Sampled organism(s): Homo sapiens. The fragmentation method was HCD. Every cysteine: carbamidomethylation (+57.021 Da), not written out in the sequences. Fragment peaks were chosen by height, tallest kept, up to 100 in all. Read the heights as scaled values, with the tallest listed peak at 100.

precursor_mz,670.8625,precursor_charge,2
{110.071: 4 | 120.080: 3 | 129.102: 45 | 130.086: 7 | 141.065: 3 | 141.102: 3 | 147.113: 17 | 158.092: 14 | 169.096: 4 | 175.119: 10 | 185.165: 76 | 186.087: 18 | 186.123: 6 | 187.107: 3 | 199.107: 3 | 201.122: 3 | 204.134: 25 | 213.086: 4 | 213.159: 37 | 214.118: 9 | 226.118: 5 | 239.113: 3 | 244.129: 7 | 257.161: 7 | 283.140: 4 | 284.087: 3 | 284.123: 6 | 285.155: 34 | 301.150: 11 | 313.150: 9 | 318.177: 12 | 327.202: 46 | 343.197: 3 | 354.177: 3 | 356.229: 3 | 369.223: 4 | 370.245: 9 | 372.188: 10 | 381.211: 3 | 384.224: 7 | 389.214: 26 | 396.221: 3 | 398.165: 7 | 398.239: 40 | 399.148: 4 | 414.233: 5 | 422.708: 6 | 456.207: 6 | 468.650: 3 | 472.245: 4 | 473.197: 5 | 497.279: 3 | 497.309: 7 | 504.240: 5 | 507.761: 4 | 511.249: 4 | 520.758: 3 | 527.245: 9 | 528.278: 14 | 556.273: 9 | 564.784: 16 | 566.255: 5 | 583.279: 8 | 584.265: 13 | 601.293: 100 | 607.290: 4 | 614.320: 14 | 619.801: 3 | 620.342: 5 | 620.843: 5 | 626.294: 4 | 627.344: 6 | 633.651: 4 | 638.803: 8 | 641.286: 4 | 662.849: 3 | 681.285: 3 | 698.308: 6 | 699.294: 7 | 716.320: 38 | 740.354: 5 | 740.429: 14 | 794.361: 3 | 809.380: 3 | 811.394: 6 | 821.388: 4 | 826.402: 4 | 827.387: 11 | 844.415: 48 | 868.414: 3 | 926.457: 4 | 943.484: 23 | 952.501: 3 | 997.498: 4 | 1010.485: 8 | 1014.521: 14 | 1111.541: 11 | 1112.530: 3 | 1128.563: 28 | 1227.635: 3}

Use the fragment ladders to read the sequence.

Precursor record: m/z 670.8625 | charge 2+ | neutral mass 1339.710 Da.

The y-ion series, read from the C-terminus, with a start of 19.018 (water plus a proton):
y1 147.113: +128.095 = K
y2 204.134: +57.021 = G
y3 318.177: +114.043 = N
y4 389.214: +71.037 = A
y5 504.240: +115.026 = D
y6 601.293: +97.053 = P
y7 716.320: +115.027 = D
y8 844.415: +128.095 = K
y9 943.484: +99.069 = V
y10 1014.521: +71.037 = A
y11 1128.563: +114.042 = N
y12 1227.635: +99.072 = V
Spacing between the final y ion and MH+: 113.08 = L/I

b series, read from the N-terminus, starting from a proton (1.007):
b2 213.159: +212.152 = a gap that may be L/I + V (this step gives no order)
b3 327.202: +114.043 = N
b4 398.239: +71.037 = A
b5 497.309: +99.070 = V
b7 740.429: +243.120 = a gap that may be D + K, or G + W, or R + S (this step gives no order)
b9 952.501: +212.072 = a gap that may be D + P (this step gives no order)

The peptide matched here is IVNAVKDPDANGK; its mass is calculated as 1339.710 Da. These steps cannot tell L from I.

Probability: 0.99
Fragment annotation: 129.102 y1-H2O, 130.086 y1-NH3, 147.113 y1, 158.092 int(NA-CO), 185.165 a2, 186.087 int(NA), 186.123 y2-H2O, 187.107 y2-NH3, 204.134 y2, 213.086 int(DP), 213.159 b2, 214.118 int(VN), 244.129 int(KD), 284.123 int(PDA), 285.155 int(VNA), 301.150 y6^2+, 318.177 y3, 327.202 b3, 343.197 int(VKD), 370.245 a4, 372.188 y4-NH3, 381.211 b4-NH3, 384.224 int(VNAV), 389.214 y4, 398.165 int(PDAN), 398.239 b4, 399.148 int(DPDA), 414.233 int(AVKD), 422.708 y8^2+, 456.207 int(KDPD), 472.245 y9^2+, 497.309 b5, 504.240 y5, 507.761 y10^2+, 556.273 y11-NH3^2+, 564.784 y11^2+, 583.279 y6-H2O, 584.265 y6-NH3, 601.293 y6, 614.320 y12^2+, 698.308 y7-H2O, 699.294 y7-NH3, 716.320 y7, 740.429 b7, 826.402 y8-H2O, 827.387 y8-NH3, 844.415 y8, 926.457 y9-NH3, 943.484 y9, 952.501 b9, 997.498 y10-NH3, 1014.521 y10, 1111.541 y11-NH3, 1128.563 y11, 1227.635 y12